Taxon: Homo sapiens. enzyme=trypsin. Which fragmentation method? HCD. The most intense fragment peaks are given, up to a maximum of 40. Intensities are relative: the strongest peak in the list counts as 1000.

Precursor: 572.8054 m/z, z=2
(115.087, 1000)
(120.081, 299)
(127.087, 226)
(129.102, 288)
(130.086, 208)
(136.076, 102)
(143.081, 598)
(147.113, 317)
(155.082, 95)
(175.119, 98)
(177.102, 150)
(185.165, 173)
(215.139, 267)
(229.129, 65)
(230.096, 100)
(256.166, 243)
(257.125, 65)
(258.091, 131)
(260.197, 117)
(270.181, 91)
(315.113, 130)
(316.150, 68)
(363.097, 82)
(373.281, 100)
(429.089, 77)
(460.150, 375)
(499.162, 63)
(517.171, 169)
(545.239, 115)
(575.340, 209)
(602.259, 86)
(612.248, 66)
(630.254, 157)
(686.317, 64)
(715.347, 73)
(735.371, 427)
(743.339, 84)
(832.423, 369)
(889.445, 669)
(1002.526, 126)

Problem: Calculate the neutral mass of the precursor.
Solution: Computed: 1143.596 Da. Method: (m/z − 1.00728) × 2.

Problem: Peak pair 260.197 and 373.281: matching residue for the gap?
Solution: Peak-to-peak difference 113.084; matches leucine or isoleucine (L/I), residue mass 113.084.

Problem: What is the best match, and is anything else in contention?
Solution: (carb)-VLGPC(cam)SDILK (99%)

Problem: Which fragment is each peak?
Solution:
ion	m/z
a1	115.087
int(GP-CO)	127.087
y1-H2O	129.102
y1-NH3	130.086
b1	143.081
y1	147.113
int(GP)	155.082
int(PC(cam)-CO)	230.096
b2	256.166
int(PC(cam))	258.091
y2	260.197
int(GPC(cam))	315.113
int(SDI)	316.150
int(C(cam)SD)	363.097
y3	373.281
int(PC(cam)SD)	460.150
y5	575.340
int(PC(cam)SDIL)	686.317
y6	735.371
y7	832.423
y8	889.445
y9	1002.526

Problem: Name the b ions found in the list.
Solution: b1 and b2.

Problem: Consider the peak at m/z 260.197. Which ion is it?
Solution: The ion y2 accounts for m/z 260.197: the last 2 residues (LK), charge 1+.

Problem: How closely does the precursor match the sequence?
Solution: theoretical_mz=572.8052; error=+0.4 ppm.